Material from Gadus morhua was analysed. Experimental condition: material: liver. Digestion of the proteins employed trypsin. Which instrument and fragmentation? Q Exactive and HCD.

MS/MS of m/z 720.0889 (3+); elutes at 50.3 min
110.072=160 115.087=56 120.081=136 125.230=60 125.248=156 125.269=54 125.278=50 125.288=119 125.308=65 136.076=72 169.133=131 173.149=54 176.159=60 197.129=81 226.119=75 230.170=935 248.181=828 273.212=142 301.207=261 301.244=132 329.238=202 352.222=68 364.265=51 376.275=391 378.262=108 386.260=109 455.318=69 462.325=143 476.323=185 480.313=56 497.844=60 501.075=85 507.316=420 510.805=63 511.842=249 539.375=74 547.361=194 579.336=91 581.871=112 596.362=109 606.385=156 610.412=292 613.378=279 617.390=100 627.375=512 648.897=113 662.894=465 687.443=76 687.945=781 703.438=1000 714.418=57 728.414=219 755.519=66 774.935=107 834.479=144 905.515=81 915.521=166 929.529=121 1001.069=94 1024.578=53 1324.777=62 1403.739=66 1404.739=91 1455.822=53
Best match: [TMT6plex]-APK[TMT6plex]PVAAC[Carbamidomethyl]AMPVMK[TMT6plex]
Estimated probability: 99%
Chemical formula: C88[13C]12H171N20[15N]3O22S3
Theoretical neutral mass: 2157.2445 Da
Intensity explained: 54%
Bonds covered: 11 of 13
Taxon: Gadus morhua
Measured neutral mass: 2157.245 Da
Residues the ladder does not order: P2-K3, P4-V5
What each peak is:
169.133	PV-CO internal
197.129	PV internal
230.170	cleaved tag
273.212	a1
301.207	b1
352.222	y4(2+)
376.275	y1
378.262	b3(2+)
455.318	PK[TMT6plex] internal
476.323	b5(2+)
507.316	y2
511.842	b6(2+)
547.361	b7(2+)
606.385	y3
627.375	b8(2+)
662.894	b9(2+)
703.438	y4
714.418	precursor-NH3(3+)
728.414	b10(2+)
755.519	b3
834.479	y5
905.515	y6
929.529	y13(2+)
1324.777	b9
1403.739	y11
1404.739	y11 isotope
1455.822	b10